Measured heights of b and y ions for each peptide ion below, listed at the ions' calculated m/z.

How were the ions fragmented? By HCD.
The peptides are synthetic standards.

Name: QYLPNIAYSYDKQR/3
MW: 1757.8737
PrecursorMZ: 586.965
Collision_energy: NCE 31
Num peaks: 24
175.119 6 y1
216.140 2 y3++
292.129 14 b2
303.178 4 y2
355.185 4 y5++
398.701 10 y6++
405.213 11 b3
431.272 20 y3
480.233 15 y7++
515.751 18 y8++
546.299 15 y4
572.293 14 y9++
616.309 5 b5
629.315 21 y10++
677.841 100 y11++
709.363 19 y5
729.393 3 b6
734.383 19 y12++
796.395 54 y6
815.915 1 y13++
959.458 63 y7
1030.495 47 y8
1143.579 12 y9
1257.622 4 y10

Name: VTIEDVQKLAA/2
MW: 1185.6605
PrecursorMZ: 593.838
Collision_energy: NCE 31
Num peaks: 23
161.092 44 y2
201.123 100 b2
274.176 5 y3
314.207 3 b3
402.271 48 y4
437.237 2 y8++
443.250 12 b4
457.253 20 b8++
493.779 5 y9++
513.795 3 b9++
530.330 29 y5
549.314 2 b10++
558.277 28 b5
629.398 19 y6
657.345 23 b6
744.425 52 y7
785.404 41 b7
873.468 71 y8
913.499 28 b8
986.552 38 y9
1026.583 25 b9
1087.599 15 y10
1097.620 4 b10

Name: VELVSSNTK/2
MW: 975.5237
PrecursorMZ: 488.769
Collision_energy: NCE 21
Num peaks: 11
229.118 87 b2
342.202 29 b3
374.714 8 y7++
439.235 3 y8++
441.271 10 b4
449.235 6 y4
528.303 1 b5
536.267 45 y5
635.336 43 y6
748.420 100 y7
877.463 11 y8

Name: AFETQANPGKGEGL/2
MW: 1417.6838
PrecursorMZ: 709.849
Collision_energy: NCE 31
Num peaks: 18
132.102 5 y1
189.123 14 y2
219.113 37 b2
329.182 2 y7++
348.155 14 b3
449.203 9 b4
503.282 8 y5
560.304 7 y6
577.262 3 b5
648.299 6 b6
657.357 100 y7
762.342 5 b7
771.400 26 y8
842.437 31 y9
970.495 9 y10
1071.543 20 y11
1200.585 10 y12
1230.575 7 b12

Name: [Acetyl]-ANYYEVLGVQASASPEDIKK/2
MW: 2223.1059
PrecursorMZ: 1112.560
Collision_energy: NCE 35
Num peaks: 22
147.113 2 y1
228.098 41 b2
275.208 8 y2
388.292 9 y3
391.161 100 b3
503.319 7 y4
554.225 55 b4
683.267 46 b5
729.414 30 y6
782.336 19 b6
816.446 15 y7
887.483 8 y8
895.420 4 b7
952.441 3 b8
974.515 12 y9
1045.552 12 y10
1173.611 9 y11
1272.679 6 y12
1329.701 27 y13
1442.785 15 y14
1541.853 3 y15
1670.896 3 y16

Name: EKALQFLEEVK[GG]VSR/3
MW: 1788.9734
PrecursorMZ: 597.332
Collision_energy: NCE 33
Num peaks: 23
175.119 12 y1
258.145 5 b2
262.151 37 y2
302.182 9 y4++
329.182 9 b3
351.716 19 y5++
361.219 58 y3
442.266 3 b4
480.759 4 y7++
537.301 4 y8++
570.325 11 b5
603.357 97 y4
702.426 56 y5
717.393 26 b6
731.407 4 y11++
830.477 9 b7
831.468 78 y6
959.520 15 b8
960.511 100 y7
1073.595 26 y8
1088.562 17 b9
1187.631 4 b10
1220.663 15 y9

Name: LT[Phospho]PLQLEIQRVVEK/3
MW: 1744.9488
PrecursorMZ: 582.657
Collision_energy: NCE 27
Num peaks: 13
147.113 3 y1
276.155 2 y2
295.105 18 b2
436.272 2 y7++
557.335 4 y9++
621.364 9 y10++
677.906 8 y11++
726.433 100 y12++
758.452 1 y6
816.940 3 y13++
871.536 1 y7
1000.579 1 y8
1113.663 1 y9

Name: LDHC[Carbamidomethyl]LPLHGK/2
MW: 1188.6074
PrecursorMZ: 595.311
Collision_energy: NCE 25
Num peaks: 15
204.134 17 y2
229.118 17 b2
341.193 8 y3
366.177 17 b3
481.255 100 y8++
493.747 17 b8++
522.258 8 b9++
526.208 8 b4
538.769 25 y9++
551.330 25 y5
639.292 25 b5
664.414 8 y6
824.445 25 y7
849.429 8 b7
986.488 17 b8

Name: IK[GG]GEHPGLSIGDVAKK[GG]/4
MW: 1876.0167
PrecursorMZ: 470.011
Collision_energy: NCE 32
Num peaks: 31
261.156 15 y1
280.182 2 y4++
337.695 7 y5++
340.180 8 b5++
345.186 2 b9+++
356.229 10 b2
388.706 3 b6++
389.251 13 y2
413.251 3 b3
417.217 26 b7++
460.288 32 y3
473.759 33 b8++
517.275 100 b9++
542.293 6 b4
551.317 3 y10++
559.356 9 y4
573.817 10 b10++
602.328 19 b11++
659.841 51 b12++
674.383 52 y5
679.352 63 b5
709.375 5 b13++
731.405 13 y6
732.894 5 y13++
744.894 3 b14++
761.405 2 y14++
833.426 5 b7
946.510 5 b8
1033.542 6 b9
1044.605 2 y9
1318.675 2 b12